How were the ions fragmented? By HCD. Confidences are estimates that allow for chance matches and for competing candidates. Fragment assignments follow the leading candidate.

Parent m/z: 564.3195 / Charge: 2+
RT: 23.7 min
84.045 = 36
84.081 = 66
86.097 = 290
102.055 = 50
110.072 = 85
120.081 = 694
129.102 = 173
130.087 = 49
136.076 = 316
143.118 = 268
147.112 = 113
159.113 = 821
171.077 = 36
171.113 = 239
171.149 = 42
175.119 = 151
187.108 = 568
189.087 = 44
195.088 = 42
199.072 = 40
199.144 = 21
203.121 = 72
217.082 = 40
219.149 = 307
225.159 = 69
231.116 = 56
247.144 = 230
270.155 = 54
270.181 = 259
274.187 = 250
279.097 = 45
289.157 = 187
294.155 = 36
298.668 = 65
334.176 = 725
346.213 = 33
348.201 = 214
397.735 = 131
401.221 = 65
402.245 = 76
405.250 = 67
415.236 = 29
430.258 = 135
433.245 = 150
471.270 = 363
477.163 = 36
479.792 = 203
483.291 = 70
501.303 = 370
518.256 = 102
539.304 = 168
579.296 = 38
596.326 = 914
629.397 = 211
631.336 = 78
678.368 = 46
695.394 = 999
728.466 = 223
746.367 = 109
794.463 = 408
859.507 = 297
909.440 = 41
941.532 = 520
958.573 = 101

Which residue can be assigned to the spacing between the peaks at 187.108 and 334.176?
The two peaks differ by 147.068; this matches phenylalanine (F), residue mass 147.068.

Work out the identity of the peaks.
175.119 -> y1+ +R | 402.245 -> y3+ +IN | 539.304 -> y4+ +H | 596.326 -> y5+ +G | 298.668 -> y5++ | 695.394 -> y6+ +V | 348.201 -> y6++ | 794.463 -> y7+ +V | 397.735 -> y7++ | 941.532 -> y8+ +F | 471.270 -> y8++ | 187.108 -> b2+ +SV | 334.176 -> b3+ +F | 433.245 -> b4+ +V | 579.296 -> y5-NH3+ | 678.368 -> y6-NH3+ | 415.236 -> b4-H2O+ | 159.113 -> a2+ | 405.250 -> a4+ | 171.149 -> int. VV-CO | 195.088 -> int. GH | 199.144 -> int. VV | 219.149 -> int. VF-CO | 247.144 -> int. VF | 294.155 -> int. VGH | 346.213 -> int. VFV | 86.097 -> Imm-L/I | 110.072 -> Imm-H | 120.081 -> Imm-F

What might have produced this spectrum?
SVFVVGHINR
Confidence: 99%